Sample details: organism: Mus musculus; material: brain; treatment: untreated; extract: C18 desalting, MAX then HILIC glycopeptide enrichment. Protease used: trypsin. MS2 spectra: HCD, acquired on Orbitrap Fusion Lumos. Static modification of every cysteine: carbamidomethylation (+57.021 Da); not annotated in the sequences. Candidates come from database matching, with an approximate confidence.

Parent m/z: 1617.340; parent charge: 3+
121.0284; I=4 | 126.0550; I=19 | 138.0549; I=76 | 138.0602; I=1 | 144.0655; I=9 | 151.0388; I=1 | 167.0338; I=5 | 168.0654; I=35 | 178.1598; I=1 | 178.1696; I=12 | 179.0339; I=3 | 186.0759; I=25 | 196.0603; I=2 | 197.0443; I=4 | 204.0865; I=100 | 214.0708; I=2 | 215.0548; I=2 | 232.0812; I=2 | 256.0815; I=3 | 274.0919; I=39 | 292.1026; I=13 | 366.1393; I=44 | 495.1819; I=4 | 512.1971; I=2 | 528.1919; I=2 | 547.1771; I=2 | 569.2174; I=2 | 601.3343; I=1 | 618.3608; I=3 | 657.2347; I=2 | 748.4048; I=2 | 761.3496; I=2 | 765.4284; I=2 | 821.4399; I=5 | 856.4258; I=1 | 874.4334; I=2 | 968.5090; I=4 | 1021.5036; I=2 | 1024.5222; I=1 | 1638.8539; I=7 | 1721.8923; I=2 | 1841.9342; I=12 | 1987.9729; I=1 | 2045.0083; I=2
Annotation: 138.0549 HexNAc fragment oxonium; 144.0655 HexNAc fragment oxonium; 168.0654 HexNAc-2H2O oxonium; 186.0759 HexNAc-H2O oxonium; 204.0865 HexNAc oxonium; 274.0919 NeuAc-H2O oxonium; 292.1026 NeuAc oxonium; 366.1393 HexHexNAc oxonium; 512.1971 HexHexNAcFuc oxonium; 528.1919 Hex2HexNAc oxonium; 601.3343 y5-NH3+; 618.3608 y5+; 657.2347 HexHexNAcNeuAc oxonium; 748.4048 y6-NH3+; 761.3496 b7+; 765.4284 y6+; 856.4258 b8-H2O+; 874.4334 b8+; 1021.5036 b9+; 1638.8539 Y0+; 1841.9342 Y1+; 2045.0083 Y2+
Shortlist: {"MTQESALIFPFLN[+3210.1373]K selected as M+1": "90%"}
PTMs: an N-glycan of composition HexNAc6Hex6Fuc1NeuAc3 on N13; Elemental formula: C199H318N26O109S; Matched intensity: 82%; Bond coverage: 3 of 13; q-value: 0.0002; Residues the ladder does not order: M1-L7, P10-K14